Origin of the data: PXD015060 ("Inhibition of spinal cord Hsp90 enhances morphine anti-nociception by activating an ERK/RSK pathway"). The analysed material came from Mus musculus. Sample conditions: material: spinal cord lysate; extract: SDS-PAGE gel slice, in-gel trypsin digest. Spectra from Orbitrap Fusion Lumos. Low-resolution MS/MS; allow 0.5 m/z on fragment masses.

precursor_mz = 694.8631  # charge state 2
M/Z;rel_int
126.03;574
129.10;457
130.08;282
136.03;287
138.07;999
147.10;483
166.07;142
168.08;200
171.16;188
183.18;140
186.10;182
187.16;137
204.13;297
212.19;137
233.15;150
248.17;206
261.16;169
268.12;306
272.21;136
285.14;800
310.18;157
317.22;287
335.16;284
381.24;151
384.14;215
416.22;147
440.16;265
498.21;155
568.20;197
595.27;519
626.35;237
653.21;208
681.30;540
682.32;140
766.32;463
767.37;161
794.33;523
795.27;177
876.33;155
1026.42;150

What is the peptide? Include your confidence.
(-17.03)-QRGDQLIPYSTK
Reliability: 99%

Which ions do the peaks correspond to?
* 147.10 = y1
* 248.17 = y2
* 335.16 = y3
* 498.21 = y4
* 595.27 = y5
* 268.12 = b2
* 440.16 = b4
* 568.20 = b5
* 681.30 = b6
* 794.33 = b7
* 129.10 = y1-H2O
* 317.22 = y3-H2O
* 136.03 = immonium Y
* 682.32 = b6+i
* 795.27 = b7+i

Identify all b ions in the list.
b2, b4, b5, b6 and b7.

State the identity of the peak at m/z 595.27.
For m/z 595.27, the assignment is y5: the last 5 residues (PYSTK), charge 1+.